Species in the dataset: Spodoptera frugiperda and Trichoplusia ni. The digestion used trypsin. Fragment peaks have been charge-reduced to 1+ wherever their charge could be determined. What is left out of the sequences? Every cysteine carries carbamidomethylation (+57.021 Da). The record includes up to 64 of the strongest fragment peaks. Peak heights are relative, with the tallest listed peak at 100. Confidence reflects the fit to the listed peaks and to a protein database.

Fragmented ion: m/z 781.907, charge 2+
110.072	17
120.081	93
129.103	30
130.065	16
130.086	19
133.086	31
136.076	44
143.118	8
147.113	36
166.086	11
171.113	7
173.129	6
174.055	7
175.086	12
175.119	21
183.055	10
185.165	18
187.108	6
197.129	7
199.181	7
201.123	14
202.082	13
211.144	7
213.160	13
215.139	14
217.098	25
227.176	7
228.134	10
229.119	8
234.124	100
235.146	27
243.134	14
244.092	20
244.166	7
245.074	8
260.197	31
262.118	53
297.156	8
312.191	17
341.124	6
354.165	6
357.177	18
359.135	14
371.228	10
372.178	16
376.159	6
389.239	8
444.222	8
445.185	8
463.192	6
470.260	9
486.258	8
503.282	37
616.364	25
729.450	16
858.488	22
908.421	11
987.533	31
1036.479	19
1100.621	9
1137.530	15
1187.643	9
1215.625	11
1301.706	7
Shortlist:
* NFNSLEELINEIK (confident, 99%)
Calculated monoisotopic mass: 1561.7988 Da
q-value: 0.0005
From protein: Riboflavin kinase (LOC118278111, A0A2H1WGC4)
Neutral mass: 1561.799 Da
Order taken from the database: N1-F2
Peak annotations: [(120.081, "imm(F)"), (129.103, "y1-H2O"), (130.086, "y1-NH3"), (147.113, "y1"), (173.129, "internal SL-CO"), (199.181, "internal LI-CO"), (201.123, "internal SL"), (202.082, "internal NS"), (215.139, "internal LE-CO"), (227.176, "internal LI"), (228.134, "internal IN"), (234.124, "a2"), (243.134, "internal LE"), (244.092, "internal NE"), (260.197, "y2"), (262.118, "b2"), (354.165, "internal LEE-H2O"), (357.177, "internal INE"), (359.135, "b3-NH3"), (371.228, "y3-H2O"), (372.178, "internal LEE"), (376.159, "b3"), (389.239, "y3"), (445.185, "b4-H2O"), (463.192, "b4"), (470.260, "internal ELIN"), (486.258, "y4-NH3"), (503.282, "y4"), (616.364, "y5"), (729.450, "y6"), (858.488, "y7"), (987.533, "y8"), (1100.621, "y9"), (1187.643, "y10"), (1301.706, "y11")]